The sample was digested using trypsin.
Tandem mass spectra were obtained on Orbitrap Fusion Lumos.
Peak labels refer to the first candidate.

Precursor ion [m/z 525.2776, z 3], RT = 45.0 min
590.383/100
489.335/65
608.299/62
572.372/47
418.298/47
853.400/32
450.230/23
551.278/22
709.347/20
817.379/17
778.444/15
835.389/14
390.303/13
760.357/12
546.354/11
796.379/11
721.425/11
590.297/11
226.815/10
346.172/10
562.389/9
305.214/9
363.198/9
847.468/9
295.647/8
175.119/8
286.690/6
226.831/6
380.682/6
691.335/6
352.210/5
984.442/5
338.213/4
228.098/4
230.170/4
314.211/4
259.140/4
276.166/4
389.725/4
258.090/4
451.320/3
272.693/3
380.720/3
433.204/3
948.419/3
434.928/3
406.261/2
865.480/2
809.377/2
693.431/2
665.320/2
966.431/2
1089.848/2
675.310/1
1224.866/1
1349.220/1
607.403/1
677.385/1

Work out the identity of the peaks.
175.119 y1
276.166 y2
363.198 y3
450.230 y4
551.278 y5
608.299 y6
709.347 y7
796.379 y8
853.400 y9
984.442 y10
418.298 b1
489.335 b2
590.383 b3
721.425 b4
778.444 b5
865.480 b6
259.140 y2-NH3
346.172 y3-NH3
433.204 y4-NH3
295.647 y6-H2O 2+
691.335 y7-H2O
835.389 y9-H2O
966.431 y10-H2O
572.372 b3-H2O
847.468 b6-H2O
390.303 a1
562.389 a3
693.431 a4
305.214 whole tag

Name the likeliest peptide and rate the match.
1) (+304.21)-IATMGSTGTSSTR	0.99

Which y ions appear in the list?
y1, y2, y3, y4, y5, y6, y7, y8, y9 and y10.

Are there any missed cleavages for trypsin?
There are none.

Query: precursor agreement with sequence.
Expected m/z 525.2773; deviation +0.5 ppm.

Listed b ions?
b1, b2, b3, b4, b5 and b6.